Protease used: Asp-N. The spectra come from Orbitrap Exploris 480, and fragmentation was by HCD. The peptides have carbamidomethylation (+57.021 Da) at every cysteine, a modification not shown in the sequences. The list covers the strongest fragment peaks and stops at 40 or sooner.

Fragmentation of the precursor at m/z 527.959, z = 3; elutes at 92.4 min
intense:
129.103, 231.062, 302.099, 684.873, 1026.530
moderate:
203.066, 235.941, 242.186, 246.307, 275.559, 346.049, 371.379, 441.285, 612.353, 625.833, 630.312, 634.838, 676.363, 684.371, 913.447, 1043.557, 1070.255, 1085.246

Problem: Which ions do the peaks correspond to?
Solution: 231.062 (b2+ +DD), 302.099 (b3+ +A), 630.312 (b6+ +LKS), 913.447 (b8+ +PW), 1026.530 (b9+ +L), 634.838 (b11++ +KN), 684.371 (b12++ +V), 625.833 (b11-H2O++), 203.066 (a2+), 242.186 (internal LK), 441.285 (internal KNVV), 684.873 (b12++ 13C)

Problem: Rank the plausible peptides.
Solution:
1) DDALKSPWLKNVVP (confidence 99%)

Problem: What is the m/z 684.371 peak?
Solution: You are looking at b12++ at m/z 684.371, which corresponds to the first 12 residues (DDALKSPWLKNV), charge 2+.

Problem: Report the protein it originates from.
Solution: Cyclin-dependent kinase 12 (LOC113492083, A0A7E5VA88), residues 786 to 799.